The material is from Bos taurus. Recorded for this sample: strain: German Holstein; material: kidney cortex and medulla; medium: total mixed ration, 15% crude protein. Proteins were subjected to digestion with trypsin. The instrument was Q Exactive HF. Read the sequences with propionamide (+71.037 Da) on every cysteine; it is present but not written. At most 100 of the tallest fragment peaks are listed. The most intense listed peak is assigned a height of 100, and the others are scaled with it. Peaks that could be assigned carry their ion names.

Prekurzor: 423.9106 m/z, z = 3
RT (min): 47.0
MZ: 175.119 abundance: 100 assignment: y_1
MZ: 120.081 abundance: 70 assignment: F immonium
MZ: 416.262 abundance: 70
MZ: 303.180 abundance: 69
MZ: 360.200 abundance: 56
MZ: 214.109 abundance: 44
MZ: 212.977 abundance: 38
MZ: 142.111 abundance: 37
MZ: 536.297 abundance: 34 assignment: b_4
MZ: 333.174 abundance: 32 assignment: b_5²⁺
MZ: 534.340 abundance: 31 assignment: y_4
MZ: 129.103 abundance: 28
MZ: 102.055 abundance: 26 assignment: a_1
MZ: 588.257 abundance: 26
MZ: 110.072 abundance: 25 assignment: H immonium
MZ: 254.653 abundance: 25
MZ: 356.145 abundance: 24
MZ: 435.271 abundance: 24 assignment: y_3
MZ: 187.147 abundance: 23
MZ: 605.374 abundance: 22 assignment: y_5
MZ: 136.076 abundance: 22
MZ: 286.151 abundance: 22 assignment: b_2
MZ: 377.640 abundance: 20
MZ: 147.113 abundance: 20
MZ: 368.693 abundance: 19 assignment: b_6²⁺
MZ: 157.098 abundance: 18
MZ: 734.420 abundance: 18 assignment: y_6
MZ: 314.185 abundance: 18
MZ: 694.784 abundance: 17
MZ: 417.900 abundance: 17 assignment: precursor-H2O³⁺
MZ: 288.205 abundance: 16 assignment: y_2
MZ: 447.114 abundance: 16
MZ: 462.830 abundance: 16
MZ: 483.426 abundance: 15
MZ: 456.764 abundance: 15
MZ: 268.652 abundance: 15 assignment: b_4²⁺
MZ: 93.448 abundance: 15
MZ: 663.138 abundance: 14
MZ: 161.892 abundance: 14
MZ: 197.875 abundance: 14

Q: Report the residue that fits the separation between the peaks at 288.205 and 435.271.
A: Difference 147.066, in line with phenylalanine (F) (residue mass 147.068).

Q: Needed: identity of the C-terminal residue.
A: Arginine (R).

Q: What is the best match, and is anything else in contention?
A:
- ERLHEAVFLR (probable)

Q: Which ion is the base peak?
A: The peak at m/z 175.119 comes from y_1, that is, the last residue (R), charge 1+.

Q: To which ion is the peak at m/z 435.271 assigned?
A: m/z 435.271 corresponds to y_3, i.e. the last 3 residues (FLR), charge 1+.

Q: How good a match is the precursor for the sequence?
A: Expected m/z 423.9069; deviation +8.7 ppm.